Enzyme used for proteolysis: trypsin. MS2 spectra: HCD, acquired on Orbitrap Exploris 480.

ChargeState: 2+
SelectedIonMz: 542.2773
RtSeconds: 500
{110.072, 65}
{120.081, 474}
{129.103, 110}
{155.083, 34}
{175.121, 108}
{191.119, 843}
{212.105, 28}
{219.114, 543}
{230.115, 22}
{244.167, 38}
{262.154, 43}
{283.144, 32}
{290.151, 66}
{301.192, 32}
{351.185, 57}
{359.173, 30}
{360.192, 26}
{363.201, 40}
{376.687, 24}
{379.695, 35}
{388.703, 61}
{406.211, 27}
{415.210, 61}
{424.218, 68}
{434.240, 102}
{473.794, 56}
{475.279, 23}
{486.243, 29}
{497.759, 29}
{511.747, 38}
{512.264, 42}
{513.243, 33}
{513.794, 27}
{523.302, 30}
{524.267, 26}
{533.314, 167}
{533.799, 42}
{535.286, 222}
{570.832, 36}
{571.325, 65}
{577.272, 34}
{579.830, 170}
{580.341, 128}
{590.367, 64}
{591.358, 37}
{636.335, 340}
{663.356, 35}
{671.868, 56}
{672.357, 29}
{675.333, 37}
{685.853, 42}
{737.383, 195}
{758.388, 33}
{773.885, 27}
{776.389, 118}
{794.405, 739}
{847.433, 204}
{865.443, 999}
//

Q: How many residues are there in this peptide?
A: Its length is 11 residues.

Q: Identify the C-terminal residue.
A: Arginine, symbol R.

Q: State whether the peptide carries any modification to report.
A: Nope.

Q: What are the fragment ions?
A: 175.121: y1 +R | 262.154: y2 +S | 363.201: y3 +T | 434.240: y4 +A | 535.286: y5 +T | 636.335: y6 +T | 737.383: y7 +T | 794.405: y8 +G | 865.443: y9 +A | 219.114: b2 +AF | 290.151: b3 +A | 360.192: y7-H2O^2 | 776.389: y8-H2O | 388.703: y8-H2O^2 | 847.433: y9-H2O | 424.218: y9-H2O^2 | 497.759: y10-H2O^2 | 191.119: a2 | 212.105: internal AGT-H2O | 230.115: internal AGT | 120.081: imm(F)

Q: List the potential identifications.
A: AFAGTTTATSR
Assignment confidence: confident, 99%

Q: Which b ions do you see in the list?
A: b2 and b3.

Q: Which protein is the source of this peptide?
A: Carboxypeptidase, regulatory domain protein (DEACI_0243, A0A8S0XUP0), residues 25 to 35.

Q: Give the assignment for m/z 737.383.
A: m/z 737.383 represents y7, namely the last 7 residues (TTTATSR), charge 1+.

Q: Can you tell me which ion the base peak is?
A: For m/z 865.443, the assignment is y9: the last 9 residues (AGTTTATSR), charge 1+.